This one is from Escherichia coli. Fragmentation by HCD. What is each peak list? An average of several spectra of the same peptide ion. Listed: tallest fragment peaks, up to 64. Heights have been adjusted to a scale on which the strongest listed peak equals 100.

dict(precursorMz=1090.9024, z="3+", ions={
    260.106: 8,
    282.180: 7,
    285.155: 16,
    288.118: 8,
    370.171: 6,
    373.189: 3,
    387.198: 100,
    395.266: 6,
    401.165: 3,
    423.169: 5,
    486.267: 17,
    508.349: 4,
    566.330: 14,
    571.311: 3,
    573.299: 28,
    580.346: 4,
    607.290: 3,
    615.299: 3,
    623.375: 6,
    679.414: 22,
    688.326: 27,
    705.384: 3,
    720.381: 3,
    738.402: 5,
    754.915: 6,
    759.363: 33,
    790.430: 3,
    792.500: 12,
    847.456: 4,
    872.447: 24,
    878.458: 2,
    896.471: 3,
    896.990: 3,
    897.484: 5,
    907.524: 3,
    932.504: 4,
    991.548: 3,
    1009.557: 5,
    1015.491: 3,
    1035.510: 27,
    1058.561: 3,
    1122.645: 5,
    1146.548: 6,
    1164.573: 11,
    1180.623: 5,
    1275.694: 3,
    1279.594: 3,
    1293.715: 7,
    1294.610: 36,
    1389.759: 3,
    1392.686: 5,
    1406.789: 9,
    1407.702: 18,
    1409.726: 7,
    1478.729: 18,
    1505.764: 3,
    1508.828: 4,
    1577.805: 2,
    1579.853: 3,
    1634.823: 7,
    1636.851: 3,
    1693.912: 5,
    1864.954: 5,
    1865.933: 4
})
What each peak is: 387.20 is y3; 1294.61 is y11; 759.36 is y7; 573.30 is y5; 688.33 is y6; 1035.51 is y9; 872.45 is y8; 679.41 is b7; 1407.70 is y12; 1478.73 is y13; 486.27 is y4; 285.16 is b3; 566.33 is b6; 792.50 is b8; 1406.79 is b14; 260.11 is MQ internal; 288.12 is TEG internal; 1409.73 is y26^2; 1293.72 is b13; 282.18 is PAL internal; 1634.82 is y15; 370.17 is y3-17; 395.27 is PALL internal; 1146.55 is y10-17; 623.38 is PALLLD internal; 423.17 is MQY internal; 1180.62 is b12; 1693.91 is b17; 508.35 is PALLL internal; 373.19 is IMQ internal; 1275.69 is b13-18; 907.52 is b9; 401.17 is LDDG internal; 1389.76 is b14-17; 1577.81 is y14
Leading candidate: GQVPALLLDDGTLLTEGVAIMQYLADSVPDR
Conf.: 0.90
Mods: none | Explained intensity: 82%